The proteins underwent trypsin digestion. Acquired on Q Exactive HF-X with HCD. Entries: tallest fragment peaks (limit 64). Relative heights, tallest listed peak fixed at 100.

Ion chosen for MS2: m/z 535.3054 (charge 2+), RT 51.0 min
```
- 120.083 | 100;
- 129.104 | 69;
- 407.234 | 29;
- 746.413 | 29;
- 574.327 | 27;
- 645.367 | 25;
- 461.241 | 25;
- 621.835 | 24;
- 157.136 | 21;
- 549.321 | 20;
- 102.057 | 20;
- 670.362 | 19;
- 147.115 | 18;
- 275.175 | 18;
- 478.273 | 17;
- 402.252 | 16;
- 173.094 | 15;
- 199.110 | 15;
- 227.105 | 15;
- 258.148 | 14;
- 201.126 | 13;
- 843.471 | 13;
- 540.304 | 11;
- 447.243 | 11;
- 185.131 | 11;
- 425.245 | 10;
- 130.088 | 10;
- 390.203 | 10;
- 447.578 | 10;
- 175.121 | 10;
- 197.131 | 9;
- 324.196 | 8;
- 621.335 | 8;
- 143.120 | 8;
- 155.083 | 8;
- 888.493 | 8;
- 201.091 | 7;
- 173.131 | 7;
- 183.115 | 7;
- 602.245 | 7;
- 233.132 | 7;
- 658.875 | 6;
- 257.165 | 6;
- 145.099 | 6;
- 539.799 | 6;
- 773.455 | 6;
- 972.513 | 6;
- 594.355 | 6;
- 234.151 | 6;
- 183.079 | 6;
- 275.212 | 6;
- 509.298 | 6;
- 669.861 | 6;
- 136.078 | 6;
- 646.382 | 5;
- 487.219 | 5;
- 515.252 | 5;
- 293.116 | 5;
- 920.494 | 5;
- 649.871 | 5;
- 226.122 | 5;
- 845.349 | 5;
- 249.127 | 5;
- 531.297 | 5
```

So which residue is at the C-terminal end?
Lysine, i.e. K.

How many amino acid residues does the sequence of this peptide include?
A total of 10 residues.

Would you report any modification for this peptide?
Yes, record cyclisation to pyroglutamate on the N-terminus.

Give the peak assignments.
mz,ion
129.104,y1-H2O
407.234,b4-H2O
746.413,y7
574.327,y5
645.367,y6
461.241,y4
147.115,y1
275.175,y2
478.273,b5-H2O
258.148,y2-NH3
425.245,b4
130.088,y1-NH3
390.203,y3
197.131,a2
324.196,b3
257.165,y2-H2O

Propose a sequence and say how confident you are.
[-17.0265]-QIVTALADQK
Confidence: almost certain, 99%
Competing matches: none close

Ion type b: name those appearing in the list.
b3 and b4.

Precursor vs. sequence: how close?
Calculated m/z 535.2980 implies an error of +13.8 ppm.